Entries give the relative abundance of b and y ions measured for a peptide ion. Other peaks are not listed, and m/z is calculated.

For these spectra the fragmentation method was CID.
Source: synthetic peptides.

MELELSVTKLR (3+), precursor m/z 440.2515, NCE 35
175.119,7 <y1>;
208.653,2 <y3²⁺>;
259.176,9 <y4²⁺>;
261.090,219 <b2>;
288.203,12 <y2>;
308.711,11 <y5²⁺>;
352.227,22 <y6²⁺>;
374.174,28 <b3>;
408.769,77 <y7²⁺>;
416.298,19 <y3>;
473.290,98 <y8²⁺>;
503.217,11 <b4>;
516.276,6 <b9²⁺>;
517.346,38 <y4>;
529.832,999 <y9²⁺>;
594.353,480 <y10²⁺>;
616.301,17 <b5>;
616.414,17 <y5>;
703.333,21 <b6>;
703.446,21 <y6>;
802.401,1 <b7>;
816.530,10 <y7>;
903.449,1 <b8>;
945.573,2 <y8>;
1031.544,1 <b9>;
1058.657,1 <y9>

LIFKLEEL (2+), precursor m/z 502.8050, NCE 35
227.175,276 <b2>;
261.145,23 <y2>;
372.736,4 <b6²⁺>;
374.244,21 <b3>;
389.721,23 <y6²⁺>;
390.187,23 <y3>;
437.258,58 <b7²⁺>;
446.263,12 <y7²⁺>;
503.271,1 <y4>;
615.423,18 <b5>;
631.366,54 <y5>;
744.465,92 <b6>;
778.435,999 <y6>;
873.508,159 <b7>;
891.519,22 <y7>

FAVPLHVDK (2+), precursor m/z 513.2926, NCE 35
147.113,2 <y1>;
219.113,326 <b2>;
249.637,1 <y4²⁺>;
262.140,14 <y2>;
306.179,2 <y5²⁺>;
318.181,149 <b3>;
333.192,1 <b6²⁺>;
354.706,68 <y6²⁺>;
361.208,13 <y3>;
382.726,1 <b7²⁺>;
404.240,270 <y7²⁺>;
415.234,3 <b4>;
439.758,18 <y8²⁺>;
440.240,18 <b8²⁺>;
498.267,27 <y4>;
528.318,6 <b5>;
611.351,17 <y5>;
665.377,12 <b6>;
708.404,999 <y6>;
764.445,22 <b7>;
807.472,151 <y7>;
878.509,18 <y8>;
879.472,32 <b8>

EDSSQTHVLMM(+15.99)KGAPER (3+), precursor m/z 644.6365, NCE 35
201.111,7 <y3²⁺>;
245.077,38 <b2>;
265.140,4 <y5²⁺>;
304.162,6 <y2>;
329.188,63 <y6²⁺>;
332.109,22 <b3>;
393.157,14 <b7²⁺>;
401.214,212 <y3>;
402.705,183 <y7²⁺>;
419.141,23 <b4>;
468.225,338 <y8²⁺>;
472.251,116 <y4>;
499.233,85 <b9²⁺>;
524.768,405 <y9²⁺>;
529.273,999 <y5>;
547.199,44 <b5>;
574.302,335 <y10²⁺>;
638.271,52 <b11²⁺>;
642.831,30 <y11²⁺>;
657.368,208 <y6>;
693.355,661 <y12²⁺>;
702.318,59 <b12²⁺>;
757.384,281 <y13²⁺>;
766.348,49 <b14²⁺>;
785.306,81 <b7>;
800.900,229 <y14²⁺>;
804.403,87 <y7>;
844.416,460 <y15²⁺>;
879.395,159 <b16²⁺>;
884.374,109 <b8>;
901.930,53 <y16²⁺>;
935.444,42 <y8>;
997.458,107 <b9>;
1048.528,39 <y9>;
1128.499,60 <b10>;
1147.596,8 <y10>;
1275.534,34 <b11>;
1284.655,1 <y11>;
1385.703,5 <y12>

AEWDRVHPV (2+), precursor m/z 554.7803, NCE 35
201.087,26 <b2>;
215.139,498 <y2>;
226.137,10 <y4²⁺>;
304.187,15 <y5²⁺>;
329.651,1 <b5²⁺>;
352.198,29 <y3>;
379.185,5 <b6²⁺>;
387.166,9 <b3>;
447.714,196 <b7²⁺>;
451.266,12 <y4>;
454.741,228 <y7²⁺>;
496.241,350 <b8²⁺>;
502.193,59 <b4>;
519.262,32 <y8²⁺>;
607.367,103 <y5>;
658.294,27 <b5>;
722.394,21 <y6>;
757.363,86 <b6>;
894.422,999 <b7>;
908.474,48 <y7>;
991.474,8 <b8>

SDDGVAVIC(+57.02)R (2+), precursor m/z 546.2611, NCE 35
175.119,159 <y1>;
203.066,34 <b2>;
318.093,160 <b3>;
335.150,125 <y2>;
359.207,226 <y6²⁺>;
375.115,28 <b4>;
448.234,480 <y3>;
474.183,419 <b5>;
502.745,34 <y9²⁺>;
618.339,999 <y5>;
644.289,270 <b7>;
717.408,51 <y6>;
757.373,71 <b8>;
774.429,77 <y7>;
889.456,63 <y8>;
917.403,111 <b9>;
1004.483,2 <y9>

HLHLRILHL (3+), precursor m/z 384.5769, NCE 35
132.102,107 <y1>;
191.626,1 <y3²⁺>;
194.608,11 <b3²⁺>;
248.168,1 <y4²⁺>;
251.150,256 <b2>;
269.161,69 <y2>;
326.219,96 <y5²⁺>;
329.201,100 <b5²⁺>;
382.761,1 <y6²⁺>;
385.743,2 <b6²⁺>;
388.209,6 <b3>;
442.285,536 <b7²⁺>;
451.290,283 <y7²⁺>;
495.329,13 <y4>;
507.832,435 <y8²⁺>;
510.814,999 <b8²⁺>;
651.430,17 <y5>;
657.394,7 <b5>;
764.514,23 <y6>;
770.478,54 <b6>;
883.562,59 <b7>;
901.573,1 <y7>

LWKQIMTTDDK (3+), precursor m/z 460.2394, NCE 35
147.113,42 <y1>;
189.087,2 <y3²⁺>;
239.611,10 <y4²⁺>;
262.140,573 <y2>;
278.666,10 <b4²⁺>;
290.135,76 <y5²⁺>;
300.171,267 <b2>;
335.208,62 <b5²⁺>;
355.655,98 <y6²⁺>;
377.167,119 <y3>;
400.728,296 <b6²⁺>;
412.197,24 <y7²⁺>;
428.266,47 <b3>;
451.252,85 <b7²⁺>;
476.226,8 <y8²⁺>;
478.214,188 <y4>;
540.274,658 <y9²⁺>;
556.324,67 <b4>;
559.289,432 <b9²⁺>;
579.262,999 <y5>;
616.803,57 <b10²⁺>;
633.313,411 <y10²⁺>;
669.408,172 <b5>;
710.303,215 <y6>;
800.449,106 <b6>;
823.387,18 <y7>;
901.496,8 <b7>;
951.445,27 <y8>;
1002.544,1 <b8>

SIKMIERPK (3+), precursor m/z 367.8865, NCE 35
147.113,72 <y1>;
201.123,163 <b2>;
230.633,8 <b4²⁺>;
244.166,42 <y2>;
265.158,17 <y4²⁺>;
287.175,4 <b5²⁺>;
321.700,29 <y5²⁺>;
329.218,50 <b3>;
387.221,164 <y6²⁺>;
400.267,76 <y3>;
429.747,84 <b7²⁺>;
451.268,999 <y7²⁺>;
460.259,103 <b4>;
478.273,50 <b8²⁺>;
507.810,63 <y8²⁺>;
529.309,176 <y4>;
573.343,24 <b5>;
642.393,123 <y5>;
702.385,17 <b6>;
773.434,151 <y6>;
858.487,2 <b7>;
901.529,1 <y7>

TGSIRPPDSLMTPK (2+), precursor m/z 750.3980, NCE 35
244.166,223 <y2>;
246.108,18 <b3>;
345.213,89 <y3>;
355.203,17 <b7²⁺>;
359.193,23 <b4>;
396.202,6 <y7²⁺>;
412.717,8 <b8²⁺>;
456.233,16 <b9²⁺>;
476.254,24 <y4>;
493.255,16 <y9²⁺>;
512.775,80 <b10²⁺>;
515.294,299 <b5>;
578.295,94 <b11²⁺>;
589.338,69 <y5>;
612.346,39 <b6>;
627.847,24 <y11²⁺>;
628.819,177 <b12²⁺>;
671.363,31 <y12²⁺>;
676.370,561 <y6>;
677.345,140 <b13²⁺>;
699.874,42 <y13²⁺>;
709.399,44 <b7>;
791.397,24 <y7>;
824.426,734 <b8>;
888.450,17 <y8>;
911.458,64 <b9>;
985.502,345 <y9>;
1024.542,293 <b10>;
1141.603,20 <y10>;
1155.583,317 <b11>;
1254.688,10 <y11>;
1256.630,999 <b12>;
1353.683,18 <b13>

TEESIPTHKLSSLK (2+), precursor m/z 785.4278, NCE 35
231.098,25 <b2>;
260.197,4 <y2>;
347.229,9 <y3>;
360.140,34 <b3>;
406.753,3 <y7²⁺>;
434.261,27 <y4>;
447.172,43 <b4>;
448.211,8 <b8²⁺>;
457.277,3 <y8²⁺>;
505.803,76 <y9²⁺>;
512.259,1 <b9²⁺>;
547.345,31 <y5>;
560.256,22 <b5>;
562.345,14 <y10²⁺>;
568.801,2 <b10²⁺>;
605.861,53 <y11²⁺>;
612.317,4 <b11²⁺>;
655.833,85 <b12²⁺>;
657.309,13 <b6>;
670.383,132 <y12²⁺>;
675.440,42 <y6>;
712.375,26 <b13²⁺>;
734.904,11 <y13²⁺>;
812.499,35 <y7>;
895.416,17 <b8>;
913.547,25 <y8>;
1010.599,999 <y9>;
1023.511,25 <b9>;
1123.683,36 <y10>;
1136.595,17 <b10>;
1210.715,30 <y11>;
1223.627,12 <b11>;
1310.659,8 <b12>;
1339.758,18 <y12>;
1423.743,14 <b13>;
1468.801,1 <y13>

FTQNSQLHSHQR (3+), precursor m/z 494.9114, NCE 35
152.092,1 <y2²⁺>;
175.119,10 <y1>;
220.622,2 <y3²⁺>;
249.123,139 <b2>;
264.138,7 <y4²⁺>;
303.178,9 <y2>;
332.667,29 <y5²⁺>;
377.182,12 <b3>;
389.209,35 <y6²⁺>;
440.236,49 <y3>;
453.239,39 <y7²⁺>;
491.225,1 <b4>;
496.755,3 <y8²⁺>;
522.249,7 <b9²⁺>;
527.268,58 <y4>;
553.776,465 <y9²⁺>;
578.257,8 <b5>;
590.778,9 <b10²⁺>;
617.805,999 <y10²⁺>;
654.808,10 <b11²⁺>;
664.327,61 <y5>;
668.329,229 <y11²⁺>;
706.315,5 <b6>;
777.411,8 <y6>;
819.400,2 <b7>;
905.470,1 <y7>;
956.458,1 <b8>;
992.502,1 <y8>;
1043.490,1 <b9>;
1106.545,1 <y9>